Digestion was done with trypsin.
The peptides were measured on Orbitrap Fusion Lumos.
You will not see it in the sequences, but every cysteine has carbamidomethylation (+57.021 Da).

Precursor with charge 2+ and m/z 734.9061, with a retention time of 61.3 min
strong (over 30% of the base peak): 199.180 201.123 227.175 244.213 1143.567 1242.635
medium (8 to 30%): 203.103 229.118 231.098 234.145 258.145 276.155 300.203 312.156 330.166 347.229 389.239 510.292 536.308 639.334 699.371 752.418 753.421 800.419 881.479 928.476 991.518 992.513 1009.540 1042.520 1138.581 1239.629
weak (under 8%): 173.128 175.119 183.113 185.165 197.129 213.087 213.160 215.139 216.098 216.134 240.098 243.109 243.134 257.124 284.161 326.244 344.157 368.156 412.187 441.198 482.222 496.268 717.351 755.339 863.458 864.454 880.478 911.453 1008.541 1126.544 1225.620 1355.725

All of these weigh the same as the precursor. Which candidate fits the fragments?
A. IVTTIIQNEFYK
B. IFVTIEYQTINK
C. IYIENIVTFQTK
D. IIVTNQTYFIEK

Candidate D.

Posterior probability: 99%
Matched peaks: int VT-CO at 173.128, int VT-H2O at 183.113, int IV-CO at 185.165, a2 at 199.180, int VT at 201.123, int IV at 213.160, int IE-CO at 215.139, int TN at 216.098, b2 at 227.175, int NQ at 243.109, int IE at 243.134, y2-H2O at 258.145, y2 at 276.155, b3 at 326.244, int TNQ at 344.157, y3 at 389.239, int TYF at 412.187, y4 at 536.308, y5 at 699.371, b7-NH3 at 753.421, y6 at 800.419, y7-NH3 at 911.453, y7 at 928.476, y8 at 1042.520, y9-NH3 at 1126.544, y9 at 1143.567, y10-NH3 at 1225.620, y10 at 1242.635, y11 at 1355.725
Further peaks fit a co-eluting peptide: DLTEQQLEYLSK/2 at m/z 733.87, with b2 at 229.118, y2 at 234.145, b3 at 330.166, y3 at 347.229, y4 at 510.292, y5 at 639.334, y6 at 752.418, y7 at 880.478, y8 at 1008.541